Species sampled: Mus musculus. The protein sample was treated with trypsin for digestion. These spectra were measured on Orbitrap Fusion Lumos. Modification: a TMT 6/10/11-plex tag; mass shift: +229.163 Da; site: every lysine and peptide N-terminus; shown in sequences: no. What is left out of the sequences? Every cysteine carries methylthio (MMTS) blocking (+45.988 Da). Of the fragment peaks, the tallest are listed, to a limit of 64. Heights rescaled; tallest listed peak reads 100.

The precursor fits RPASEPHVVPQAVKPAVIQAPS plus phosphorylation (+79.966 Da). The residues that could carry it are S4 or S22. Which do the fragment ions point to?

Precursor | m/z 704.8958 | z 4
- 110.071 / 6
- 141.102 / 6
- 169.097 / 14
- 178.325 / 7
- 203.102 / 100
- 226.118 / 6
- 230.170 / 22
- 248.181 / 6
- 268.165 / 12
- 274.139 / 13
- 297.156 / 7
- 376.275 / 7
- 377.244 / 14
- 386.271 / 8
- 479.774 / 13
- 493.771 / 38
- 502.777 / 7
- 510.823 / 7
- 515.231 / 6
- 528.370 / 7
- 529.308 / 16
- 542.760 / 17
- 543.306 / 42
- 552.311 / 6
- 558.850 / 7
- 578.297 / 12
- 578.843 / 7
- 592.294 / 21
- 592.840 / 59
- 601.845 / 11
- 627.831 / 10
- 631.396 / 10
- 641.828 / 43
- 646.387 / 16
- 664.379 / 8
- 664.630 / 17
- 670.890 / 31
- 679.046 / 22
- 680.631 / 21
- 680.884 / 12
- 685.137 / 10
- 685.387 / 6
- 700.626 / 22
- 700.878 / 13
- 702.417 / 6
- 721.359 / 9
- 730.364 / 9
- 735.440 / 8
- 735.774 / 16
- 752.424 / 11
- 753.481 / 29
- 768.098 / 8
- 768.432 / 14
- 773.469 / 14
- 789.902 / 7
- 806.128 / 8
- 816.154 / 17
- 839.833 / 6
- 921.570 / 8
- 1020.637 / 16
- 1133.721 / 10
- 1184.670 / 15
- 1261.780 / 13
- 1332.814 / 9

The peptide is RPAS[Phospho]EPHVVPQAVKPAVIQAPS; the site is S4. The ions y2+ at 203.102, b9++ at 641.828 and b14+++ at 679.046 fit S4 and not S22.

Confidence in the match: 0.99
Annotation:
110.071: imm. H
141.102: internal PA-CO
169.097: internal PA
203.102: y2+
226.118: internal PQ
230.170: whole tag
268.165: internal PAV
274.139: y3+
297.156: internal PQA
386.271: b1+
493.771: b7-H3PO4++
528.370: internal AVK
542.760: b7++
543.306: b8-H3PO4++
592.294: b8++
592.840: b9-H3PO4++
641.828: b9++
679.046: b14+++
685.387: y7+
721.359: b4+
752.424: b5-H3PO4+
753.481: internal PQAVK
768.098: b17+++
768.432: b17+++ isotope
789.902: b12++
1184.670: b9-H3PO4+